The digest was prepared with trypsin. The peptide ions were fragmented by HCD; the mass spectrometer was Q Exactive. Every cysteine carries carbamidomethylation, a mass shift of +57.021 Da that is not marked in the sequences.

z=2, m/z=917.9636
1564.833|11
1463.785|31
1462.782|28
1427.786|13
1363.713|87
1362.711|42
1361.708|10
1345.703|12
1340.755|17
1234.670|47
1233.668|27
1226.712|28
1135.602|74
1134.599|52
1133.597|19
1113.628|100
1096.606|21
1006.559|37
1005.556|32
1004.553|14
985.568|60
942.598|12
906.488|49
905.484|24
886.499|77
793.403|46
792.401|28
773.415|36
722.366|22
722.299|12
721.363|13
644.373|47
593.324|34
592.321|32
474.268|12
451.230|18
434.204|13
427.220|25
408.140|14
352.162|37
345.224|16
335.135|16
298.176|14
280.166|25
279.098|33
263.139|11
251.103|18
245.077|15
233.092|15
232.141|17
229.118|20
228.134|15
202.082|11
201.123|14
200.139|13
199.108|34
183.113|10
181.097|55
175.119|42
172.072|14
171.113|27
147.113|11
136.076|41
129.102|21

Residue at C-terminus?
R = arginine.

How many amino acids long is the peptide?
A total of 16 residues.

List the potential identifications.
1) YDESNIQVLEGLEAVR, probability 0.99

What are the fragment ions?
| m/z | ion |
|---|---|
| 136.076 | imm. Y |
| 175.119 | y1 |
| 251.103 | a2 |
| 279.098 | b2 |
| 345.224 | y3 |
| 408.140 | b3 |
| 474.268 | y4 |
| 644.373 | y6 |
| 722.299 | b6 |
| 773.415 | y7 |
| 886.499 | y8 |
| 985.568 | y9 |
| 1096.606 | y10-NH3 |
| 1113.628 | y10 |
| 1226.712 | y11 |
| 1340.755 | y12 |
| 1427.786 | y13 |

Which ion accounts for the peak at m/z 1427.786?
Ion: y13. m/z: 1427.786. Corresponds to the last 13 residues (SNIQVLEGLEAVR), charge 1+.

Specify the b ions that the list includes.
b2, b3 and b6.

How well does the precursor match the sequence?
The calculated m/z is 917.9627, so the error is +1.0 ppm.

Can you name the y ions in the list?
y1, y3, y4, y6, y7, y8, y9, y10, y11, y12 and y13.